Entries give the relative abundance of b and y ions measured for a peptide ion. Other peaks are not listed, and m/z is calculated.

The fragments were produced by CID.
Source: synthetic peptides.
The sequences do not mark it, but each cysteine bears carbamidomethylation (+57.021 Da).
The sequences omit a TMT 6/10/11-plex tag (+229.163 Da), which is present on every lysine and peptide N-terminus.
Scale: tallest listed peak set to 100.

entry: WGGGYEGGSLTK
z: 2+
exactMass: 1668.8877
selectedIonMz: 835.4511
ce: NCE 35
productMz: [376.276, 416.250, 473.271, 477.323, 530.292, 587.314, 590.407, 677.440, 734.461, 750.377, 791.482, 879.420, 920.525, 936.441, 993.463, 1080.495, 1083.588, 1140.610, 1193.579, 1197.631, 1254.653, 1294.627]
y: [36, 35, 17, 32, 15, 18, 17, 13, 17, 26, 100, 70, 30, 12, 11, 17, 12, 16, 17, 23, 77, 22]
annotation: ["y1", "b1", "b2", "y2", "b3", "b4", "y3", "y4", "y5", "b5", "y6", "b6", "y7", "b7", "b8", "b9", "y8", "y9", "b10", "y10", "y11", "b11"]

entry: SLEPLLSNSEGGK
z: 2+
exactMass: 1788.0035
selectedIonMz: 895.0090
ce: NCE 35
productMz: [317.202, 376.276, 430.286, 433.297, 454.238, 490.319, 559.329, 615.848, 619.361, 656.382, 706.393, 736.912, 769.466, 820.436, 882.550, 907.468, 969.582, 1020.552, 1083.625, 1133.636, 1170.657, 1230.689, 1299.699, 1356.721, 1359.732, 1413.742, 1472.816]
y: [12, 8, 18, 3, 1, 24, 76, 5, 6, 5, 15, 1, 20, 16, 16, 26, 7, 19, 7, 4, 4, 100, 12, 2, 10, 4, 4]
annotation: ["b1", "y1", "b2", "y2", "y7²⁺", "y3", "b3", "y10²⁺", "y4", "b4", "y5", "y12²⁺", "b5", "y6", "b6", "y7", "b7", "y8", "b8", "y9", "b9", "y10", "b10", "b11", "y11", "b12", "y12"]

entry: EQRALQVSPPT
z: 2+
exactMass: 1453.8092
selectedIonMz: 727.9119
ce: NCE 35
productMz: [217.118, 314.171, 359.213, 401.203, 414.250, 478.280, 487.271, 527.814, 548.809, 571.330, 619.856, 628.330, 643.372, 668.383, 827.494, 955.552, 968.552, 1054.621, 1096.611, 1141.653]
y: [10, 64, 7, 8, 2, 33, 2, 24, 3, 41, 29, 2, 5, 21, 9, 13, 3, 34, 9, 100]
annotation: ["y2", "y3", "b1", "y4", "b5²⁺", "b6²⁺", "b2", "b7²⁺", "y10²⁺", "b8²⁺", "b9²⁺", "y6", "b3", "b10²⁺", "b5", "b6", "y9", "b7", "y10", "b8"]

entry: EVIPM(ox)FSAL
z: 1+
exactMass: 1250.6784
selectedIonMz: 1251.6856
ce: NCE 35
productMz: [359.213, 458.281, 571.365, 668.418, 681.328, 794.412, 815.453, 893.480, 962.522, 1049.554, 1120.591]
y: [6, 27, 100, 3, 38, 6, 7, 2, 18, 19, 33]
annotation: ["b1", "b2", "b3", "b4", "y6", "y7", "b5", "y8", "b6", "b7", "b8"]

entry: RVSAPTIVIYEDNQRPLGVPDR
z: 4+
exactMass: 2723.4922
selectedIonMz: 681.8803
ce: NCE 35
productMz: [286.690, 322.208, 346.533, 370.734, 377.216, 387.199, 421.258, 455.267, 477.800, 485.340, 519.296, 520.258, 527.335, 543.289, 557.953, 572.372, 576.318, 583.877, 590.976, 628.671, 633.831, 643.409, 656.373, 658.032, 662.353, 665.408, 690.383, 694.704, 698.352, 728.078, 729.930, 740.462, 747.085, 753.425, 779.884, 787.443, 812.458, 836.426, 841.509, 844.464, 850.801, 885.960, 908.494, 942.502, 954.593, 986.544, 993.026, 1037.585, 1041.553, 1053.662, 1077.071, 1091.613, 1120.123, 1166.746, 1170.121]
y: [2, 3, 1, 4, 4, 2, 14, 9, 34, 3, 5, 5, 73, 4, 5, 3, 68, 45, 4, 16, 19, 9, 13, 20, 23, 51, 5, 4, 23, 5, 21, 3, 12, 18, 100, 54, 5, 67, 8, 6, 19, 44, 6, 18, 8, 5, 4, 1, 6, 10, 1, 2, 5, 4, 8]
annotation: ["b3²⁺", "b4²⁺", "y9³⁺", "b5²⁺", "y7²⁺", "y3", "b6²⁺", "y8²⁺", "b7²⁺", "b2", "y9²⁺", "y13³⁺", "b8²⁺", "y5", "y14³⁺", "b3", "y10²⁺", "b9²⁺", "y15³⁺", "y16³⁺", "y11²⁺", "b4", "y6", "b15³⁺", "y17³⁺", "b10²⁺", "b16³⁺", "y18³⁺", "y12²⁺", "b17³⁺", "b11²⁺", "b5", "b18³⁺", "y7", "y13²⁺", "b12²⁺", "b20³⁺", "y14²⁺", "b6", "b13²⁺", "b21³⁺", "y15²⁺", "b14²⁺", "y16²⁺", "b7", "b15²⁺", "y17²⁺", "y9", "y18²⁺", "b8", "y19²⁺", "b17²⁺", "b18²⁺", "b9", "y21²⁺"]

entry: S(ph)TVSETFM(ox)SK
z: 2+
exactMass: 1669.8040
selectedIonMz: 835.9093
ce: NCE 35
productMz: [376.276, 397.169, 429.733, 463.308, 494.255, 498.216, 537.771, 587.305, 597.285, 610.343, 637.829, 684.317, 757.412, 813.359, 858.459, 914.407, 987.502, 1061.475, 1074.534, 1173.602, 1208.511, 1274.650, 1295.543]
y: [46, 37, 6, 45, 4, 3, 6, 2, 43, 28, 6, 5, 66, 75, 63, 11, 35, 8, 100, 38, 20, 60, 12]
annotation: ["y1", "b1", "y5²⁺", "y2", "y6²⁺", "b2", "y7²⁺", "y8²⁺", "b3", "y3", "y9²⁺", "b4", "y4", "b5", "y5", "b6", "y6", "b7", "y7", "y8", "b8", "y9", "b9"]

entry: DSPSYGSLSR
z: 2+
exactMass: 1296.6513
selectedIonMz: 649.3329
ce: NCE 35
productMz: [262.151, 341.680, 345.197, 375.235, 385.196, 432.229, 433.722, 462.267, 477.238, 519.289, 529.282, 616.314, 682.352, 769.384, 779.377, 836.399, 866.437, 923.431, 953.469, 1036.515, 1123.547]
y: [4, 2, 55, 4, 2, 25, 4, 10, 5, 18, 7, 100, 7, 9, 18, 17, 48, 29, 77, 17, 23]
annotation: ["y2", "y6²⁺", "b1", "y3", "y7²⁺", "b2", "y8²⁺", "y4", "y9²⁺", "y5", "b3", "b4", "y6", "y7", "b5", "b6", "y8", "b7", "y9", "b8", "b9"]

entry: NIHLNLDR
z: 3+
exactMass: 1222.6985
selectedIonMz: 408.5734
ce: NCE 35
productMz: [175.119, 290.146, 297.682, 315.682, 344.213, 354.224, 384.212, 411.245, 440.754, 457.297, 467.787, 517.273, 525.301, 594.356, 630.357, 707.440]
y: [18, 4, 100, 7, 8, 22, 8, 3, 2, 71, 7, 74, 45, 34, 59, 2]
annotation: ["y1", "y2", "b3²⁺", "y5²⁺", "b1", "b4²⁺", "y6²⁺", "b5²⁺", "y7²⁺", "b2", "b6²⁺", "y4", "b7²⁺", "b3", "y5", "b4"]

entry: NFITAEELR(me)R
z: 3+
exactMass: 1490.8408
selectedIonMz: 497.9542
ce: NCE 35
productMz: [173.121, 175.119, 229.664, 294.185, 344.213, 345.236, 358.706, 394.225, 444.749, 458.320, 491.282, 574.825, 587.362, 604.366, 659.372, 705.413, 716.405, 776.450, 787.442, 888.490, 905.493, 1034.536, 1147.620, 1148.642]
y: [3, 34, 57, 51, 32, 8, 8, 9, 9, 10, 79, 12, 8, 40, 100, 25, 7, 22, 5, 3, 36, 45, 9, 4]
annotation: ["y2²⁺", "y1", "y3²⁺", "y4²⁺", "b1", "y2", "y5²⁺", "y6²⁺", "y7²⁺", "y3", "b2", "y9²⁺", "y4", "b3", "b9²⁺", "b4", "y5", "b5", "y6", "y7", "b6", "b7", "b8", "y9"]